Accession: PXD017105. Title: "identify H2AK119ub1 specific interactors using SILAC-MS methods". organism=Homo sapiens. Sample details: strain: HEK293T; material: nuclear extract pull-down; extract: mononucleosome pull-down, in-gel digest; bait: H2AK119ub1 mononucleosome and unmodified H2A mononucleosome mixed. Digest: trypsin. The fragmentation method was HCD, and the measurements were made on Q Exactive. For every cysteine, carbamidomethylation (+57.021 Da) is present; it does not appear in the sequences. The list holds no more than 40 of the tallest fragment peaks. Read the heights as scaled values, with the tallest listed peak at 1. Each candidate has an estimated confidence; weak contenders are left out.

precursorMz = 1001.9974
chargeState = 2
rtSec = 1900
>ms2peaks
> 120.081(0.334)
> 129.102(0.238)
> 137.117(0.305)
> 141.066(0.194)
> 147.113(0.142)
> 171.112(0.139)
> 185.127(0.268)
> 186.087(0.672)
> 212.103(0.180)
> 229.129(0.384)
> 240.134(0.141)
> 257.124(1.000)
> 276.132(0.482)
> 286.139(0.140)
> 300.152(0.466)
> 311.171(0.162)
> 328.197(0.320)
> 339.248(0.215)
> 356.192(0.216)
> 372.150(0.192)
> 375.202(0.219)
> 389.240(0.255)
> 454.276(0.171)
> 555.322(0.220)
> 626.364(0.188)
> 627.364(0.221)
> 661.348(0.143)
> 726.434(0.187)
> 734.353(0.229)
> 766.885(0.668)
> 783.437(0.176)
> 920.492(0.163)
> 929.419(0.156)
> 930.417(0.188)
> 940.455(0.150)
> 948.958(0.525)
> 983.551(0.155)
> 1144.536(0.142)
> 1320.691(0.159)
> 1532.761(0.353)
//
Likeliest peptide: GGAAVDPDSGLE[+14.0157]HSAHVLEK (0.85)
Chemical formula: C85H135N25O31
Precursor mass error: +2.3 ppm
Explained intensity: 45%
Backbone bonds with an ion: 9 of 19
Source protein: Poly [ADP-ribose] polymerase 1 (PARP1, P09874)
Protein positions: 529-548
Neutral mass: 2001.980 Da
Order taken from the database: G1-A3, P7-D8, S9-E12, S14-V17, L18-E19
Fragment ions:
y1: 147.113
y3: 389.240
y7: 783.437
y8: 920.492
y12: 1320.691
y14: 1532.761
y14++: 766.885
b3: 186.087
b4: 257.124
b5: 356.192
y1-H2O: 129.102
a4: 229.129
a5: 328.197
int AVD: 286.139